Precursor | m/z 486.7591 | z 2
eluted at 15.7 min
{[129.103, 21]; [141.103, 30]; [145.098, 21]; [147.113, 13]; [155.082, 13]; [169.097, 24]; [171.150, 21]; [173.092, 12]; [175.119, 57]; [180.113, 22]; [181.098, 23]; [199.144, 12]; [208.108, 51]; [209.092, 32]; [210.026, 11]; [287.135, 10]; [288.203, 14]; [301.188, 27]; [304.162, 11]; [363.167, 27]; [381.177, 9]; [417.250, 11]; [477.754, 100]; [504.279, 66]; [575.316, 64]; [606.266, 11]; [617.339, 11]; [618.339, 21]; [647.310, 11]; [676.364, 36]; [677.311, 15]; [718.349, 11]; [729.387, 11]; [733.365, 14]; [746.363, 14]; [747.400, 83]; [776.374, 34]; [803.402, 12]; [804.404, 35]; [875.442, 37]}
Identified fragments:
y1+: 175.12
y2+: 304.16
y3+: 417.25
y4+: 504.28
y5+: 575.32
y6+: 676.36
y7+: 747.40
y2-NH3+: 287.14
y7-H2O+: 729.39
b2-H2O+: 208.11
b2-NH3+: 209.09
b4-NH3+: 381.18
p-H2O++: 477.75
int(PA-CO): 141.10
int(AT-CO): 145.10
int(AT-H2O): 155.08
int(PA): 169.10
int(AT): 173.09
Likeliest peptide: QPATASIER
Match probability: 99%
Modified residues: none
Monoisotopic mass: 971.5036 Da
Precursor mass error: +0.0 ppm
Intensity explained: 61%
Backbone bonds with an ion: 7 of 8
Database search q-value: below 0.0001
Neutral mass: 971.504 Da
Order taken from the database: Q1-P2

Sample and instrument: The sample comes from Moorella thermoacetica ATCC 39073. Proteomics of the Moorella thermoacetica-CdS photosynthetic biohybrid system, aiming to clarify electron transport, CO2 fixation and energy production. The sample: strain: ATCC 39073. Peptides were produced with trypsin as the protease. MS instrument: Orbitrap Fusion Lumos | fragmentation: HCD.